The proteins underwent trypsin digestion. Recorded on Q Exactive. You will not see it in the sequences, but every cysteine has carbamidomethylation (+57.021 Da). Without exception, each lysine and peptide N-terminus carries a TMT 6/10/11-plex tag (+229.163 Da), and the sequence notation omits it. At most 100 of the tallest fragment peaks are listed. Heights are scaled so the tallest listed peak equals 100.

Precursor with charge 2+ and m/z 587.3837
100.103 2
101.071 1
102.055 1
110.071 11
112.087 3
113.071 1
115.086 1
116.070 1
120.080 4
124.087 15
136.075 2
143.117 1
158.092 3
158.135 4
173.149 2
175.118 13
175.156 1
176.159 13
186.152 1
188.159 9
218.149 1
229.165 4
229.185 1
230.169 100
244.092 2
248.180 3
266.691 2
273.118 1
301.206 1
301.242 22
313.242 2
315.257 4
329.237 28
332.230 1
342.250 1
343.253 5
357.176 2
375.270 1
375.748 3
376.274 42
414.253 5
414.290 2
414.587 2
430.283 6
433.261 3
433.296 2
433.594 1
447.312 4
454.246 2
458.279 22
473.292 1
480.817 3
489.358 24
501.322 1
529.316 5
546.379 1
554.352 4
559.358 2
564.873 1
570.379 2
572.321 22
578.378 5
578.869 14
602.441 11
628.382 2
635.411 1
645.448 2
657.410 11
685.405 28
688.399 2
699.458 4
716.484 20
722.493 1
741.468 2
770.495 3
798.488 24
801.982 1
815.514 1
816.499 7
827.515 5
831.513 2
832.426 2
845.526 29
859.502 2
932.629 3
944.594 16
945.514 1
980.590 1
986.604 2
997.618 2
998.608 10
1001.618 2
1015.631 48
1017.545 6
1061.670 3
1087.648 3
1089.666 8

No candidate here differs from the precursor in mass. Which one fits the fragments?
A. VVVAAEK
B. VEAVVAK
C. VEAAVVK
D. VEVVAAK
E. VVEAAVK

VEAVVAK, option B. Totals of matched b and y ions: 4 for A, 11 for B, 8 for C, 7 for D and 6 for E.

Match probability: 0.99
Interpreted peaks:
| m/z | ion |
|---|---|
| 102.055 | E immonium |
| 230.169 | cleaved tag |
| 301.242 | a1 |
| 329.237 | b1 |
| 376.274 | y1 |
| 430.283 | a2 |
| 447.312 | y2 |
| 458.279 | b2 |
| 501.322 | a3 |
| 529.316 | b3 |
| 546.379 | y3 |
| 578.378 | precursor-H2O++ |
| 578.869 | precursor-NH3++ |
| 628.382 | b4 |
| 645.448 | y4 |
| 699.458 | y5-NH3 |
| 716.484 | y5 |
| 770.495 | a6 |
| 798.488 | b6 |
| 827.515 | y6-H2O |
| 845.526 | y6 |